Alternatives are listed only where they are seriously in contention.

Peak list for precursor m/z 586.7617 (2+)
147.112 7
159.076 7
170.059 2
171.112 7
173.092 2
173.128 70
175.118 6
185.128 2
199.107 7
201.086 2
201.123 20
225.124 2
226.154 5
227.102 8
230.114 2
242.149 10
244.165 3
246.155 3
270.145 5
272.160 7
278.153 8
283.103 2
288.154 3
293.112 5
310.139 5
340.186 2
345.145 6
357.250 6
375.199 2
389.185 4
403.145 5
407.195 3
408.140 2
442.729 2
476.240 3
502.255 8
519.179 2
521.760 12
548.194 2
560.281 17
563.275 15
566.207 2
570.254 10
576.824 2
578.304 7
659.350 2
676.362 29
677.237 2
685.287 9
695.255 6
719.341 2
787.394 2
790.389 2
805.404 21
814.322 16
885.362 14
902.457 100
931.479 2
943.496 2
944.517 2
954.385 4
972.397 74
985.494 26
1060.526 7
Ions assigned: 972.397: y8, 173.128: a2, 201.123: b2, 814.322: y6, 885.362: y7, 570.254: y4, 685.287: y5, 278.153: y2, 272.160: int(LSA), 147.112: y1, 270.145: b3-H2O, 403.145: int(SAED), 389.185: y3-H2O, 954.385: y8-H2O, 288.154: b3, 407.195: y3, 408.140: int(EDY)
Top hit: SLSAEDYEMK
Certainty: 99%
Modifications: none
Monoisotopic mass: 1171.5067 Da
Bonds covered: 8 of 9
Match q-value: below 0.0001
Protein: Transcriptional regulator Kaiso (ZBTB33, Q86T24)
Residues: 172-181
Protein's organism: Homo sapiens
Precursor neutral mass: 1171.509 Da

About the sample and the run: The biological material was derived from Homo sapiens. Recorded for this sample: strain: HCT116; material: cells; treatment: doxorubicin and biotin; dose: doxorubicin 1 µM; biotin 50 µM; time: 24 h; medium: McCoy's 5A with dialyzed FBS; extract: streptavidin enrichment of biotinylated proteins. Peptides were produced with trypsin as the protease. MS/MS acquired on Q Exactive. Fragments with a clear isotope pattern were recalculated as singly charged ions.